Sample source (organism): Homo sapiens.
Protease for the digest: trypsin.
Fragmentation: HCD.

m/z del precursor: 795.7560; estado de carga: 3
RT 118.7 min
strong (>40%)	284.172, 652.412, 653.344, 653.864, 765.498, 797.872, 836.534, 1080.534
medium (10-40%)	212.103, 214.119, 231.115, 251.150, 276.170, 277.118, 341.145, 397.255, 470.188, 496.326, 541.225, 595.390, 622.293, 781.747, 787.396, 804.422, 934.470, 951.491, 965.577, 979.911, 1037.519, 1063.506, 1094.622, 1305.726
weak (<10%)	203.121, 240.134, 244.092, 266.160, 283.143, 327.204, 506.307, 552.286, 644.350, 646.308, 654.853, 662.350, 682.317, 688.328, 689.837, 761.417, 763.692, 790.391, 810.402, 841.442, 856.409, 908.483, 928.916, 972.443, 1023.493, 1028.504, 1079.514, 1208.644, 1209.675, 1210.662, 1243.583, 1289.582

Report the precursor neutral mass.
Computed: 2384.246 Da. Method: (m/z − 1.00728) × 3.

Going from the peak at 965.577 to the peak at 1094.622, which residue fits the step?
The distance between the peaks is 129.045, which fits the residue mass of glutamate (E), 129.043.

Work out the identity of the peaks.
652.41 is y6, 765.50 is y7, 836.53 is y8, 284.17 is y2, 1080.53 is b8, 212.10 is PN internal, 341.15 is EPN internal, 1305.73 is y12, 397.26 is y3, 496.33 is y4, 965.58 is y9, 470.19 is EPNE internal, 251.15 is LH internal, 1094.62 is y10, 1063.51 is b8-NH3, 787.40 is b6-NH3, 804.42 is b6, 541.23 is PNEEA internal, 595.39 is y5, 951.49 is b7, 277.12 is FE internal, 934.47 is b7-NH3, 266.16 is y2-H2O, 688.33 is b5-NH3, 644.35 is y12-H2O(2+), 244.09 is NE internal

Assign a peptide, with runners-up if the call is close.
[+43.0058]-FKEEKVFEPNEEALGVVLHK
Probability correct: 99%